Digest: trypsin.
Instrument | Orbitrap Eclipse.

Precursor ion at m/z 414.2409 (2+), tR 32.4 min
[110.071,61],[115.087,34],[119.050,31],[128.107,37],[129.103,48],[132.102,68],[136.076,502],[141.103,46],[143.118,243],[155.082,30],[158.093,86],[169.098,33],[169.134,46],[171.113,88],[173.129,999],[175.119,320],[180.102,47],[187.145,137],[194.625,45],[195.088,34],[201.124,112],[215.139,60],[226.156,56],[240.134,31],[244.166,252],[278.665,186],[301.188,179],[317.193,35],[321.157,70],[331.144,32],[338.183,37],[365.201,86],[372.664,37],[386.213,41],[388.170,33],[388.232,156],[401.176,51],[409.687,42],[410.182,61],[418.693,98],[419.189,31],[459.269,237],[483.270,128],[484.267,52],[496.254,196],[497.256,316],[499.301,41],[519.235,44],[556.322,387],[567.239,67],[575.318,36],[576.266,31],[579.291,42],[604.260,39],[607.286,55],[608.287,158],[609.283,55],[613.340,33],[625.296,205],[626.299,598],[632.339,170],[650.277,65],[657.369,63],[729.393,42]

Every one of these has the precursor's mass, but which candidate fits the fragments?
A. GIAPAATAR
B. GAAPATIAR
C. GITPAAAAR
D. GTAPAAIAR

C, that is, GITPAAAAR. Match counts for b and y ions: 3 for A, 1 for B, 8 for C and 1 for D.

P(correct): 0.99
What each peak is: y6 556.32; y1 175.12; a3 244.17; a2 143.12; y5 459.27; y6²⁺ 278.67; y4 388.23; b2 171.11; y1-NH3 158.09; y7 657.37; y3 317.19; int(PAA) 240.13